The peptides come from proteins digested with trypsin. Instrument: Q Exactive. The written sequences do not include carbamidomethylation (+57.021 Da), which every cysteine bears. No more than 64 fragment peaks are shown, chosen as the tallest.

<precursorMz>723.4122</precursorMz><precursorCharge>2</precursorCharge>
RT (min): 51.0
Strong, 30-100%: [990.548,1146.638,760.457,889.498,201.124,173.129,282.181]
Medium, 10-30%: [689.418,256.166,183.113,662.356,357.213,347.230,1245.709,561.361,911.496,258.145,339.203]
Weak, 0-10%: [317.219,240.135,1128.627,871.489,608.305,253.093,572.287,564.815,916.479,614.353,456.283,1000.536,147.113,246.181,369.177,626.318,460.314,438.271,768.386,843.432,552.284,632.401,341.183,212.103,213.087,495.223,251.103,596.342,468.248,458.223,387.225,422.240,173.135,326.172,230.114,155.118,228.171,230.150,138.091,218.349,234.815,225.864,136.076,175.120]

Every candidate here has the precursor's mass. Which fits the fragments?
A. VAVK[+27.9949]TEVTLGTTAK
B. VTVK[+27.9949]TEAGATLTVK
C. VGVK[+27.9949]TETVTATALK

Candidate B. Looking at matched b and y ions, we get 1 for A, 14 for B and 2 for C.

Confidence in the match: good
What each peak is: {"147.11": "y1", "246.18": "y2", "347.23": "y3", "460.31": "y4", "561.36": "y5", "632.40": "y6", "689.42": "y7", "760.46": "y8", "889.50": "y9", "990.55": "y10", "1146.64": "y11", "1245.71": "y12", "201.12": "b2", "456.28": "b4", "228.17": "y2-H2O", "871.49": "y9-H2O", "1128.63": "y11-H2O", "564.82": "y11-H2O++", "614.35": "y12-H2O++", "183.11": "b2-H2O", "282.18": "b3-H2O", "438.27": "b4-H2O", "173.13": "a2", "212.10": "int(GAT-H2O)", "230.11": "int(GAT)", "230.15": "int(K[+27.9949]T-CO)", "240.14": "int(K[+27.9949]T-H2O)", "256.17": "int(VK[+27.9949])", "258.15": "int(K[+27.9949]T)", "339.20": "int(TVK[+27.9949]-H2O)", "357.21": "int(TVK[+27.9949])", "387.23": "int(ATLT)", "458.22": "int(K[+27.9949]TEA)"}